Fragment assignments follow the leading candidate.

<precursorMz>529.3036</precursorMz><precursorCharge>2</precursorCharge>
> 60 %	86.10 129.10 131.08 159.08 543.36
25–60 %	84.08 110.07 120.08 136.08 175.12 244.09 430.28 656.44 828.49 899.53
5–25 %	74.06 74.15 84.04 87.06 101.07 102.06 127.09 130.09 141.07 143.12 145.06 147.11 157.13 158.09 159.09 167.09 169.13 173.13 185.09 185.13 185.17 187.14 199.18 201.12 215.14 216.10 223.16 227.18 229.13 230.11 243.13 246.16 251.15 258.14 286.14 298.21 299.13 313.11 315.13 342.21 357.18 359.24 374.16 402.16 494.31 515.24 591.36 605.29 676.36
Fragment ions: 86.10 = Imm-L/I; 131.08 = a2; 141.07 = b2-H2O; 157.13 = IA-CO internal; 158.09 = y1-NH3; 159.08 = b2; 175.12 = y1; 185.13 = IA internal; 199.18 = II-CO internal; 216.10 = AD(cam)-CO internal; 227.18 = II internal; 229.13 = y2-NH3; 230.11 = b3; 244.09 = AD(cam) internal; 246.16 = y2; 258.14 = D(cam)I-CO internal; 286.14 = D(cam)I internal; 298.21 = IIA internal; 315.13 = AAD(cam) internal; 342.21 = y3-NH3; 357.18 = AD(cam)I internal; 359.24 = y3; 374.16 = a4; 402.16 = b4; 430.28 = y4; 515.24 = b5; 543.36 = y5; 656.44 = y6; 828.49 = y7; 899.53 = y8
Best candidate: SAAD(cam)IIALAR (highly likely, 90%)
Formula: C45H80N14O15 | Monoisotopic mass: 1056.5928 Da | Precursor error: -0.1 ppm | Intensity explained: 67% | Bonds covered: 8 of 9 | Observed mass: 1056.593 Da | Order taken from the database: S1-A2

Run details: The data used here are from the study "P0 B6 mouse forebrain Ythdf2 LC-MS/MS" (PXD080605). Species sampled: Mus musculus. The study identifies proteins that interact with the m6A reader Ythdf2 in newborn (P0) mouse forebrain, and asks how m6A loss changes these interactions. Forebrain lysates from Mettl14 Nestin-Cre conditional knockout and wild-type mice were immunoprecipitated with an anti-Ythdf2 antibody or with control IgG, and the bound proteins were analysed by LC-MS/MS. Conditions of this sample: strain: C57BL/6; material: forebrain; time: postnatal day 0; genotype: wild type; treatment: Ythdf2 antibody pull-down; extract: co-immunoprecipitation, in-gel digest. The protease used was trypsin. Data were collected with HCD fragmentation on Q Exactive Plus.